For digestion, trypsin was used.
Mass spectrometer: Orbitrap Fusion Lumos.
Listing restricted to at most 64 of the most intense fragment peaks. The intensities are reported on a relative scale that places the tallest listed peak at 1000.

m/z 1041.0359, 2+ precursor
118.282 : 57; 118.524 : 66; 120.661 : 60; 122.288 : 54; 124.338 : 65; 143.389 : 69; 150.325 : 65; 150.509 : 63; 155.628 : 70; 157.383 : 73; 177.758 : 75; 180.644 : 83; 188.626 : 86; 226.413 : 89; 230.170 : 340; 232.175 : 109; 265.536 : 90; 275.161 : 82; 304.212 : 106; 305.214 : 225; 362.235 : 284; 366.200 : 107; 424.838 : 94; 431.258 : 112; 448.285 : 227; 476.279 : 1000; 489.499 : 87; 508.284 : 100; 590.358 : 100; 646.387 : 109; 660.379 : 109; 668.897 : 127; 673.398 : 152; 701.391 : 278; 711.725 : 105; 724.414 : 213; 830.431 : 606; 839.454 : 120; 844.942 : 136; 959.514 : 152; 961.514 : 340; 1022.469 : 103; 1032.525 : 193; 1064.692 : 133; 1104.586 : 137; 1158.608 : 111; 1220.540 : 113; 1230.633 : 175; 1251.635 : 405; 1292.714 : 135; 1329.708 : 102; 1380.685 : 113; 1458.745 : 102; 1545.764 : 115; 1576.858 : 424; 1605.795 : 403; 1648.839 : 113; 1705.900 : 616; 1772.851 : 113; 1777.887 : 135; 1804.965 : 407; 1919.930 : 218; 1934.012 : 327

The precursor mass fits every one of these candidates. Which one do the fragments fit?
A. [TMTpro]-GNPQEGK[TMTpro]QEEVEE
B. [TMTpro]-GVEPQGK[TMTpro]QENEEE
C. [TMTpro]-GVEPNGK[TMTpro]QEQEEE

A, [TMTpro]-GNPQEGK[TMTpro]QEEVEE. b and y ions with a match: 13 for A, 4 for B and 4 for C.

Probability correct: 99%
Fragment annotation: 305.214 (whole tag) | 362.235 (b1+) | 448.285 (a2+) | 476.279 (b2+) | 660.379 (b7++) | 673.398 (a4+) | 701.391 (b4+) | 724.414 (b8++) | 830.431 (b5+) | 844.942 (b10-NH3++) | 1032.525 (parent-NH3++) | 1251.635 (y8+) | 1380.685 (y9+) | 1576.858 (b9+) | 1605.795 (y11+) | 1705.900 (b10+) | 1804.965 (b11+) | 1934.012 (b12+)